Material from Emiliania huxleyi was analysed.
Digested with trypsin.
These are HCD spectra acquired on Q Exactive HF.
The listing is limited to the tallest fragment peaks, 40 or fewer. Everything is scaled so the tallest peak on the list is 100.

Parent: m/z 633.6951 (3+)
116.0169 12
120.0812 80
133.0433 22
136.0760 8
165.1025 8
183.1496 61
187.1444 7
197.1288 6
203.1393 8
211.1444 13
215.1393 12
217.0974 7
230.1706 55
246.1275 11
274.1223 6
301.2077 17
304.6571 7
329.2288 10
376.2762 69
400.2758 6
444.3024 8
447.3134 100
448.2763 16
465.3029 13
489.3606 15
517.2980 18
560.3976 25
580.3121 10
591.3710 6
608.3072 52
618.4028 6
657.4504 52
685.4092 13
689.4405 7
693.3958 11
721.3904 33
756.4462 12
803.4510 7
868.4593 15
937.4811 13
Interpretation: [TMT6plex]-AFC[Carbamidomethyl]LFC[Carbamidomethyl]LTPIAK[TMT6plex], confident
Chemical formula: C83[13C]8H145N17[15N]2O20S2
Precursor error: +3.7 ppm
Backbone bonds with an ion: 9 of 11
Residues whose order the peaks leave open: C6-T8
Peak assignments: y2 (447.3134), imm. F (120.0812), y1 (376.2762), int PI-CO (183.1496), whole tag (230.1706), b3 (608.3072), y4 (657.4504), b4 (721.3904), y3 (560.3976), imm. C(cam) (133.0433), b1 (301.2077), b2 (448.2763), b5 (868.4593), int PI (211.1444), int LT (215.1393), a4 (693.3958), int C[Carbamidomethyl]L-CO (246.1275), y4(2+) (329.2288), a3 (580.3121), int LT-CO (187.1444), int C[Carbamidomethyl]L (274.1223), int LT-H2O (197.1288)